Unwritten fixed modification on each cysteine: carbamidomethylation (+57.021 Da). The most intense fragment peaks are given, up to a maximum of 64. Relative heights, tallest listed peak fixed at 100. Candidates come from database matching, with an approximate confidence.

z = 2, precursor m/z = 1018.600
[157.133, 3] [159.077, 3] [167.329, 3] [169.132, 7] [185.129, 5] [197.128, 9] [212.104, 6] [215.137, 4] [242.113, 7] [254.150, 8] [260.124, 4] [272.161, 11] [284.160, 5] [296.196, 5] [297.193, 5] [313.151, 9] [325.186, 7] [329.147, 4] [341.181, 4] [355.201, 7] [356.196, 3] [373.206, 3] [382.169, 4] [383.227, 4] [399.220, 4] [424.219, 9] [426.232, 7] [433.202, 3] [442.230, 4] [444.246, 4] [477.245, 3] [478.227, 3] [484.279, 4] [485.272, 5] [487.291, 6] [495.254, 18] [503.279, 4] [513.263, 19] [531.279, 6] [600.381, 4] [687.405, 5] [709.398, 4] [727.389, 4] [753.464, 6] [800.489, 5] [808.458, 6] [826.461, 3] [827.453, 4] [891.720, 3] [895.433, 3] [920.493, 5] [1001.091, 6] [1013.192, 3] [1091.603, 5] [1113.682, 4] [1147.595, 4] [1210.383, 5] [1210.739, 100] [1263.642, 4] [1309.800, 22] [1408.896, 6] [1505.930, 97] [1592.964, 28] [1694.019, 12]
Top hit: LASATSPVVPSLLLSLGSPVK
Certainty: very high, 99%
Chemical formula: C93H162N22O28 | Monoisotopic mass: 2035.1929 Da | Bond coverage: 13 of 20 | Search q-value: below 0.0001 | Organism: Cricetulus griseus | Neutral mass: 2035.185 Da | Order not fixed by the main ion series: L1-A2, S11-L13, G17-K21
Fragment assignments: 487.291 [y5], 600.381 [y6], 687.405 [y7], 800.489 [y8], 1113.682 [y11], 1210.739 [y12], 1309.800 [y13], 1408.896 [y14], 1505.930 [y15], 753.464 [y15 2+], 1592.964 [y16], 1694.019 [y17], 185.129 [b2], 272.161 [b3], 444.246 [b5], 531.279 [b6], 727.389 [b8], 826.461 [b9], 254.150 [b3-H2O], 325.186 [b4-H2O], 426.232 [b5-H2O], 513.263 [b6-H2O], 709.398 [b8-H2O], 808.458 [b9-H2O], 157.133 [a2], 159.077 [AS internal], 169.132 [PV-CO internal], 197.128 [PV internal], 242.113 [GSP internal], 260.124 [SAT internal], 284.160 [SPV internal], 296.196 [PVV internal], 341.181 [GSPV internal], 355.201 [LGSP internal], 383.227 [SPVV internal]

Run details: Material from Cricetulus griseus was analysed. Conditions of this sample: strain: CHO-K1 (monoclonal antibody producing); material: cells; medium: SFM-II; treatment: 37 °C (no shift). Cleavage enzyme: trypsin. Fragmentation was carried out by HCD, with Orbitrap Eclipse as the instrument.